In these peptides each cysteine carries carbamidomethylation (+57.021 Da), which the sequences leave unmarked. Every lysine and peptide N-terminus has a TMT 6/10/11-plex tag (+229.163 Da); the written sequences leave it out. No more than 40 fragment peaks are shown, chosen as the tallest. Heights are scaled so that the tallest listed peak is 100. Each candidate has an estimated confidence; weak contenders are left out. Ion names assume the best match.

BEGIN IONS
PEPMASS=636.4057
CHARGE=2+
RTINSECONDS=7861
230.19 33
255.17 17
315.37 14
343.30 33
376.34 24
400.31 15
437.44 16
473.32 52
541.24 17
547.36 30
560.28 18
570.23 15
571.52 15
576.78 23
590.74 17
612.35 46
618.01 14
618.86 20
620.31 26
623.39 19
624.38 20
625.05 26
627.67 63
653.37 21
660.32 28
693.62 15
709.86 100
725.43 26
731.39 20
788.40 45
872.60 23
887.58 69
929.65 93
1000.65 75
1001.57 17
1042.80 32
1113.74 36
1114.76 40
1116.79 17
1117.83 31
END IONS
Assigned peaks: 541.24 y5 | 612.35 y6 +A | 725.43 y7 +I | 872.60 y8 +F | 929.65 y9 +G | 343.30 b1 +L | 400.31 b2 +G | 547.36 b3 +F | 660.32 b4 +I | 731.39 b5 +A | 788.40 b6 +G | 887.58 b7 +V | 1000.65 b8 +I | 255.17 y2-NH3 | 315.37 a1 | 627.67 parent-H2O++ | 1001.57 b8 iso1
Peptide call: LGFIAGVIPR - 99%
Elemental formula: C58[13C]4H103N14[15N]O13; Monoisotopic mass: 1270.7964 Da; Mass error: +0.3 ppm; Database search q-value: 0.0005; Protein: V-type proton ATPase subunit a (PAPYR_10425, A0ABQ8U8U1); Residues: 184-193; Organism: Paratrimastix pyriformis; Stretches of unproven order: P9-R10

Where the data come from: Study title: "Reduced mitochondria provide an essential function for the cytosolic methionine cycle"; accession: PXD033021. The material is from Paratrimastix pyriformis. Experimental condition: material: cells; tmt channels: differential centrifugation subcellular fractions (LOPIT). Protease used: trypsin. MS instrument: Orbitrap Fusion | fragmentation: CID. MS2 resolution: low (0.5 m/z tolerance).